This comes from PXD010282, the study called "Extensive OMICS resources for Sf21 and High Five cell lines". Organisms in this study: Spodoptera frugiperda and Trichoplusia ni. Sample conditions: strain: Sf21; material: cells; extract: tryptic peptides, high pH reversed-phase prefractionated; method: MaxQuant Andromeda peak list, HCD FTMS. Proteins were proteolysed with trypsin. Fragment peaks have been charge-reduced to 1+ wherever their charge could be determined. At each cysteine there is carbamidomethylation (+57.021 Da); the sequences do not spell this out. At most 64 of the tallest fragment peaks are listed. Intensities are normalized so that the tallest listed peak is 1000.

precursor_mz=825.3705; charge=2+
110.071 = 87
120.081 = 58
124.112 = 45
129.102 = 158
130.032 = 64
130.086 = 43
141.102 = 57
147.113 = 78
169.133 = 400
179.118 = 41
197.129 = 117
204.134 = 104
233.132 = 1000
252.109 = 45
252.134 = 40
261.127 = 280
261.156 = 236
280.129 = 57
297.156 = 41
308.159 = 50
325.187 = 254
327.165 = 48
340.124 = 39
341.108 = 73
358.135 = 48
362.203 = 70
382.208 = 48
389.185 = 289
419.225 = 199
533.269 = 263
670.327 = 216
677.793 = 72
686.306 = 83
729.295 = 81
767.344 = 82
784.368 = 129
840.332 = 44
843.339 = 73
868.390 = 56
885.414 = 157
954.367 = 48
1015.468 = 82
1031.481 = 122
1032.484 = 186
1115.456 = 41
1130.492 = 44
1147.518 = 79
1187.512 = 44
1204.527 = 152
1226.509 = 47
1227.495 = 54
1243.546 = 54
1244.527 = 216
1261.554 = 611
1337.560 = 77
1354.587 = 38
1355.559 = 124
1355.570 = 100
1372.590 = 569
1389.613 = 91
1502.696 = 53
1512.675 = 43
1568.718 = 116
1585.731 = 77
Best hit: M[Oxidation]LQGGDFTNHNGTGGK (confident, 99%)
Modifications: oxidation on M1; Calculated monoisotopic mass: 1648.7264 Da; Explained intensity: 73%; Bond coverage: 15 of 15; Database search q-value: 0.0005; Measured neutral mass: 1648.726 Da; Specificity: one end was not made by the enzyme
Assigned peaks:
- Imm-H, 110.071
- Imm-F, 120.081
- y1-H2O, 129.102
- y1-NH3, 130.086
- y1, 147.113
- b2-CH4SO, 197.129
- y2, 204.134
- a2, 233.132
- internal-NH, 252.109
- b2, 261.127
- y3, 261.156
- b3-CH4SO, 325.187
- internal-QGGD, 358.135
- y4, 362.203
- b4-CH4SO, 382.208
- b3, 389.185
- y5, 419.225
- y6, 533.269
- y7, 670.327
- y14-H2O++, 686.306
- y8-NH3, 767.344
- y8, 784.368
- y9-NH3, 868.390
- y9, 885.414
- y10, 1032.484
- y11-NH3, 1130.492
- y11, 1147.518
- y12-NH3, 1187.512
- y12, 1204.527
- y13-H2O, 1243.546
- y13-NH3, 1244.527
- y13, 1261.554
- y14-NH3, 1372.590
- y15, 1502.696